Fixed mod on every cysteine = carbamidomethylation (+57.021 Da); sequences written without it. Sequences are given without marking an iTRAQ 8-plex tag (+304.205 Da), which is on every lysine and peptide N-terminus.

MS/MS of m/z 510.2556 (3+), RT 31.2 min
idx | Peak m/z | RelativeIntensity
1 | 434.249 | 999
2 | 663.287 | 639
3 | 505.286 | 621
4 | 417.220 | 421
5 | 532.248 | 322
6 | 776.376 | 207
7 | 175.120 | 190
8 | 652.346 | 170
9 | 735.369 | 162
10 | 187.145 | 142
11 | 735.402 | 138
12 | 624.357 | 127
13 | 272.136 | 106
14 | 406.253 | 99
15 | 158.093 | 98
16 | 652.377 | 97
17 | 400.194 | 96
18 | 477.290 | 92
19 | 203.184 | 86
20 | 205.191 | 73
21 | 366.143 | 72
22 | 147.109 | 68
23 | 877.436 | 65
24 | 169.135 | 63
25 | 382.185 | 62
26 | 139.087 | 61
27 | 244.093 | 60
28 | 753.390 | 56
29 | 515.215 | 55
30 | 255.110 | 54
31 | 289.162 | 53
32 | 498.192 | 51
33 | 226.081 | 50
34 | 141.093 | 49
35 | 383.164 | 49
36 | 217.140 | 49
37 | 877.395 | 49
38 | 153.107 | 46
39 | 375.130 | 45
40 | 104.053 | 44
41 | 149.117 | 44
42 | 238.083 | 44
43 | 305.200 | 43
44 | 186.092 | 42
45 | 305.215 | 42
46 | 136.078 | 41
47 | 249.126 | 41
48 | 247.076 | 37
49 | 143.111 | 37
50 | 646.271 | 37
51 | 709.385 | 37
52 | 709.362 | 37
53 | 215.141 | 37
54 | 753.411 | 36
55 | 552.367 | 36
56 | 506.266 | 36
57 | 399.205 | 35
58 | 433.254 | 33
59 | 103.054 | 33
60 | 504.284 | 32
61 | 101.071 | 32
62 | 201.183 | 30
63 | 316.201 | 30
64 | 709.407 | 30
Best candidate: EAFTIMDQNR, 95%
Molecular formula: C58[13C]7H105N18[15N]O21S; Calculated mass: 1527.7658 Da; Precursor mass error: -13.6 ppm; Share of listed intensity explained: 70%; Measured neutral mass: 1527.745 Da; Residues the ladder does not order: none
Marked peaks:
b_1: 434.249
y_5: 663.287
b_2: 505.286
y_3: 417.220
y_4: 532.248
y_6: 776.376
y_1: 175.120
int TI-CO: 187.145
b_4-H2O: 735.402
a_3: 624.357
y_2-NH3: 272.136
a_1: 406.253
y_1-NH3: 158.093
y_3-NH3: 400.194
a_2: 477.290
y_7: 877.436
int DQ: 244.093
y_4-NH3: 515.215
y_2: 289.162
M immonium: 104.053
intact tag: 305.215
int FT: 249.126
int MD: 247.076
y_5-NH3: 646.271
int TI: 215.141
b_4: 753.411
Q immonium: 101.071

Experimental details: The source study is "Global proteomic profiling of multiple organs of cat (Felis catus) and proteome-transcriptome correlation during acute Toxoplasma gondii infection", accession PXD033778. Sample origin: Felis catus. The sample: time: 7 days post-infection. Enzymatic digestion was performed using trypsin. Mass spectrometer used: TripleTOF 5600.